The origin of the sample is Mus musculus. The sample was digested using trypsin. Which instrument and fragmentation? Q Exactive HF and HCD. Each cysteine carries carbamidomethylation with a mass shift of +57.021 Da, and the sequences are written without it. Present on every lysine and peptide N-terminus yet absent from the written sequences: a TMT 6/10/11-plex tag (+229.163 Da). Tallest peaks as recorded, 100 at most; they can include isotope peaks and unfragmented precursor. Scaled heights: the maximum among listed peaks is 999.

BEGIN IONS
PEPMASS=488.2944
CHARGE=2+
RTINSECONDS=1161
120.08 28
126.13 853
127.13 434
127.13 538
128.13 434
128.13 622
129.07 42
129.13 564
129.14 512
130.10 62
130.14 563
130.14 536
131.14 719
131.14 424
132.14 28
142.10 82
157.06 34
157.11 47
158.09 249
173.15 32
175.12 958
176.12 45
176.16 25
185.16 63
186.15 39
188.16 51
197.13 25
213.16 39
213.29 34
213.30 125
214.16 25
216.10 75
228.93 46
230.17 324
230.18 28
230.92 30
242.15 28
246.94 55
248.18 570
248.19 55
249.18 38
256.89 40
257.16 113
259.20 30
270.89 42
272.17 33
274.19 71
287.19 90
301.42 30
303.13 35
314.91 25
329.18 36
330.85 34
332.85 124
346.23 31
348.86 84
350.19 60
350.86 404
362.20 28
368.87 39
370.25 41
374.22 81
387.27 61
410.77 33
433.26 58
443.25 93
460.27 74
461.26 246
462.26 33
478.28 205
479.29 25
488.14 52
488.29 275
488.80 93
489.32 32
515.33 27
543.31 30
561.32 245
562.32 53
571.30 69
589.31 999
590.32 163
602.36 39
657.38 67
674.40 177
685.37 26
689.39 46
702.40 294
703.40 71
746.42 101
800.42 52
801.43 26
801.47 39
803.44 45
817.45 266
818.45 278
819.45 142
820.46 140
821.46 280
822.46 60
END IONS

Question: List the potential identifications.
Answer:
1) GSSQLVR [0.99]

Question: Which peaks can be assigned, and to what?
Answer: 126.13 reporter; 127.13 reporter; 127.13 reporter; 128.13 reporter; 128.13 reporter; 129.13 reporter; 129.14 reporter; 130.14 reporter; 130.14 reporter; 131.14 reporter; 131.14 reporter; 132.14 reporter 13C; 157.11 y1-H2O; 158.09 y1-NH3; 175.12 y1; 176.12 y1 13C; 185.16 internal LV-CO; 213.16 internal LV; 214.16 internal QL-CO; 216.10 internal SQ; 230.17 whole tag; 242.15 internal QL; 257.16 y2-NH3; 259.20 a1; 274.19 y2; 287.19 b1; 303.13 internal SSQ; 329.18 internal SQL; 346.23 a2; 370.25 y3-NH3; 374.22 b2; 387.27 y3; 433.26 a3; 443.25 b3-H2O; 461.26 b3; 462.26 b3 13C; 488.29 precursor++; 488.80 precursor++ 13C; 515.33 y4; 561.32 a4; 562.32 a4 13C; 571.30 b4-H2O; 589.31 b4; 590.32 b4 13C; 602.36 y5; 674.40 a5; 685.37 b5-NH3; 689.39 y6; 702.40 b5; 703.40 b5 13C; 801.47 b6

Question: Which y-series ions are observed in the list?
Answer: y1, y2, y3, y4, y5 and y6.

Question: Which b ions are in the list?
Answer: b1, b2, b3, b4, b5 and b6.

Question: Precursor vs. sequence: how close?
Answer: Compared with the calculated m/z (488.2929), the error amounts to +3.1 ppm.

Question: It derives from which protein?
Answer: Delta-1-pyrroline-5-carboxylate synthase (Aldh18a1, Q9Z110), residues 559 to 565.